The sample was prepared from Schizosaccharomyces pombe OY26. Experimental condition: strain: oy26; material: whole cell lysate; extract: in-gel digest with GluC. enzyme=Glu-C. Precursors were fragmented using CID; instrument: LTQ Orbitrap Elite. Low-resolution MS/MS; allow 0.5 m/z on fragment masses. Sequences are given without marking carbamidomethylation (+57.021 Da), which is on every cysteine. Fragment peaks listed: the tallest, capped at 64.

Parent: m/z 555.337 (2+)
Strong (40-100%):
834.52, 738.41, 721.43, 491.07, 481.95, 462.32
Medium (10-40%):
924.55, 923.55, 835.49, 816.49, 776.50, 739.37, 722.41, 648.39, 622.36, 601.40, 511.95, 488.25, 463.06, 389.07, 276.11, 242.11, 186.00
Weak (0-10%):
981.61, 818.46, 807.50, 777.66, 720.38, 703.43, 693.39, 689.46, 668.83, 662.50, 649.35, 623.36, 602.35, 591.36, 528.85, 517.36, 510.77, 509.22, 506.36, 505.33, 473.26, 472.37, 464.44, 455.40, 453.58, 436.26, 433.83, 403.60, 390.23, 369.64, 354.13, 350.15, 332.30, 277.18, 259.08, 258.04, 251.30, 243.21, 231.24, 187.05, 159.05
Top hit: SVGKHLVLKE
Match probability: 99%
Modifications: none | Formula: C50H88N14O14 | Matched intensity: 70% | Cleavages seen: 9 of 9 | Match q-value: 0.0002 | Measured neutral mass: 1108.659 Da | Order taken from the database: none
Peak labels: 276.11 (y2); 389.07 (y3); 488.25 (y4); 601.40 (y5); 738.41 (y6); 433.83 (y7^2); 923.55 (y8); 462.32 (y8^2); 511.95 (y9^2); 187.05 (b2); 509.22 (b5); 622.36 (b6); 721.43 (b7); 834.52 (b8); 481.95 (b9^2); 258.04 (y2-H2O); 259.08 (y2-NH3); 720.38 (y6-H2O); 354.13 (b4-H2O); 703.43 (b7-H2O); 816.49 (b8-H2O); 159.05 (a2); 693.39 (a7); 390.23 (y3+i); 602.35 (y5+i); 623.36 (b6+i); 722.41 (b7+i); 739.37 (y6+i); 835.49 (b8+i); 924.55 (y8+i)